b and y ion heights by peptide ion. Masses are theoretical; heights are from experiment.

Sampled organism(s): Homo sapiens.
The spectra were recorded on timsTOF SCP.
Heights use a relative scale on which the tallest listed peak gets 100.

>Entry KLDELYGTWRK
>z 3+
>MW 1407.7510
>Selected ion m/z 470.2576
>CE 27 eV
| Product m/z | Height | assignment |
| ----- | ----- | ----- |
| 242.186 | 38 | b2 |
| 245.150 | 47 | y3(2+) |
| 303.214 | 33 | y2 |
| 357.213 | 89 | b3 |
| 405.716 | 41 | y6(2+) |
| 410.216 | 44 | b7(2+) |
| 462.259 | 67 | y7(2+) |
| 486.256 | 31 | b4 |
| 489.293 | 46 | y3 |
| 526.780 | 55 | y8(2+) |
| 584.293 | 58 | y9(2+) |
| 590.341 | 33 | y4 |
| 599.340 | 45 | b5 |
| 640.835 | 44 | y10(2+) |
| 647.362 | 100 | y5 |
| 762.403 | 27 | b6 |
| 810.426 | 31 | y6 |
| 819.425 | 19 | b7 |
| 923.510 | 36 | y7 |

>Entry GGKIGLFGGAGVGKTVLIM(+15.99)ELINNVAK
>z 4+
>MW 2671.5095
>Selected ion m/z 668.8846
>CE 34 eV
| Product m/z | Height | assignment |
| ----- | ----- | ----- |
| 317.218 | 45 | y3 |
| 356.229 | 73 | b4 |
| 394.227 | 83 | b9(2+) |
| 413.251 | 9 | b5 |
| 431.261 | 52 | y4 |
| 507.790 | 92 | b12(2+) |
| 524.279 | 20 | y9(2+) |
| 526.335 | 51 | b6 |
| 545.304 | 45 | y5 |
| 650.872 | 10 | b15(2+) |
| 658.388 | 66 | y6 |
| 673.403 | 22 | b7 |
| 686.897 | 100 | y12(2+) |
| 700.406 | 68 | b16(2+) |
| 737.421 | 81 | y13(2+) |
| 756.948 | 75 | b17(2+) |
| 771.472 | 42 | y7 |
| 787.446 | 47 | b9 |
| 801.468 | 76 | y14(2+) |
| 813.490 | 70 | b18(2+) |
| 829.979 | 49 | y15(2+) |
| 900.515 | 49 | y8 |
| 915.505 | 19 | b11 |
| 1014.573 | 22 | b12 |
| 1047.550 | 56 | y9 |
| 1071.595 | 11 | b13 |
| 1215.693 | 46 | y24(2+) |

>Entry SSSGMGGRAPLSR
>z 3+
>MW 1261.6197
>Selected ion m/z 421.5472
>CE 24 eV
| Product m/z | Height | assignment |
| ----- | ----- | ----- |
| 262.151 | 35 | y2 |
| 378.727 | 49 | y7(2+) |
| 407.238 | 73 | y8(2+) |
| 472.288 | 36 | y4 |
| 472.758 | 90 | y9(2+) |
| 501.269 | 47 | y10(2+) |
| 543.325 | 47 | y5 |
| 544.785 | 100 | y11(2+) |
| 588.301 | 40 | y12(2+) |

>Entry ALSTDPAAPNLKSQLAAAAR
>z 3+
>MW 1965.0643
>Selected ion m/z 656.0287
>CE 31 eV
| Product m/z | Height | assignment |
| ----- | ----- | ----- |
| 272.160 | 75 | b3 |
| 373.208 | 60 | b4 |
| 458.272 | 24 | y9(2+) |
| 459.267 | 72 | y5 |
| 488.235 | 53 | b5 |
| 571.836 | 58 | y11(2+) |
| 572.352 | 30 | y6 |
| 620.362 | 92 | y12(2+) |
| 655.881 | 56 | y13(2+) |
| 656.325 | 60 | b7 |
| 691.399 | 93 | y14(2+) |
| 700.410 | 57 | y7 |
| 727.362 | 32 | b8 |
| 739.926 | 71 | y15(2+) |
| 787.442 | 47 | y8 |
| 797.439 | 56 | y16(2+) |
| 847.963 | 40 | y17(2+) |
| 891.479 | 100 | y18(2+) |
| 896.484 | 52 | b19(2+) |
| 915.537 | 37 | y9 |
| 1028.621 | 34 | y10 |

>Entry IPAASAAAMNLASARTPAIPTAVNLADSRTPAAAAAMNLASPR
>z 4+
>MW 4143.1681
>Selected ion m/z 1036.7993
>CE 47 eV
| Product m/z | Height | assignment |
| ----- | ----- | ----- |
| 272.166 | 83 | y5(2+) |
| 272.172 | 64 | y2 |
| 282.181 | 83 | b3 |
| 359.204 | 100 | y3 |
| 430.241 | 69 | y4 |
| 440.250 | 33 | b5 |
| 511.287 | 43 | b6 |
| 582.325 | 76 | b7 |
| 653.362 | 29 | b8 |
| 792.917 | 79 | y16(2+) |
| 1183.616 | 56 | y24(2+) |

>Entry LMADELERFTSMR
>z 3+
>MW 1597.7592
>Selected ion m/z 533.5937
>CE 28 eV
| Product m/z | Height | assignment |
| ----- | ----- | ----- |
| 245.132 | 28 | b2 |
| 393.191 | 20 | y3 |
| 399.208 | 26 | y6(2+) |
| 463.729 | 38 | y7(2+) |
| 494.239 | 21 | y4 |
| 520.271 | 41 | y8(2+) |
| 584.793 | 65 | y9(2+) |
| 641.308 | 24 | y5 |
| 642.306 | 68 | y10(2+) |
| 677.825 | 100 | y11(2+) |
| 743.345 | 65 | y12(2+) |
| 926.451 | 24 | y7 |